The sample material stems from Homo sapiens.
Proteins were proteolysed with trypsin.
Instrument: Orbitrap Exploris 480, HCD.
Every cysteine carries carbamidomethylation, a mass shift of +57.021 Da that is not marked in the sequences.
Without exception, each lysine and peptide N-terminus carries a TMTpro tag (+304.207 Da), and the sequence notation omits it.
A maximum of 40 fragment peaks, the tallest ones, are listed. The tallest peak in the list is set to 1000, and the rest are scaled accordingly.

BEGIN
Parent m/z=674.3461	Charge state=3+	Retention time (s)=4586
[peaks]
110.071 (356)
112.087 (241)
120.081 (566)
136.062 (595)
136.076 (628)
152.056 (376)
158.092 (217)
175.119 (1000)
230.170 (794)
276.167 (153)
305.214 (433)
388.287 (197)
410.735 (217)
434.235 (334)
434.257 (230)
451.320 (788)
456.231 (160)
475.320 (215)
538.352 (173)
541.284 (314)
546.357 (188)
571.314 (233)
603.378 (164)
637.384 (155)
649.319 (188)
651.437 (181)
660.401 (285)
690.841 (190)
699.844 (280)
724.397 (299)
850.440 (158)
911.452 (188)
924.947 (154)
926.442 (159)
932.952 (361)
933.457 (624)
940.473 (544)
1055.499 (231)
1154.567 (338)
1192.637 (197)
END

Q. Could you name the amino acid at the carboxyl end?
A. R, arginine.

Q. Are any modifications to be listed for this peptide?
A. No, nothing to report.

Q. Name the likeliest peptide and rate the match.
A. RYQDVDSETFISTR
Probability: 99%

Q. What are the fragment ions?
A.
- R-NH3 immonium, 112.09
- F immonium, 120.08
- Y immonium, 136.08
- y_1-NH3, 158.09
- y_1, 175.12
- y_2, 276.17
- whole tag, 305.21
- b_4^2+, 434.24
- b_6^2+, 541.28
- b_8^2+, 649.32
- b_9-H2O^2+, 690.84
- b_9^2+, 699.84
- y_6, 724.40
- b_4-NH3, 850.44
- y_8, 940.47
- y_9, 1055.50
- y_10, 1154.57

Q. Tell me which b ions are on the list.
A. b4, b6, b8 and b9.

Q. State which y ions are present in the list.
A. y1, y2, y6, y8, y9 and y10.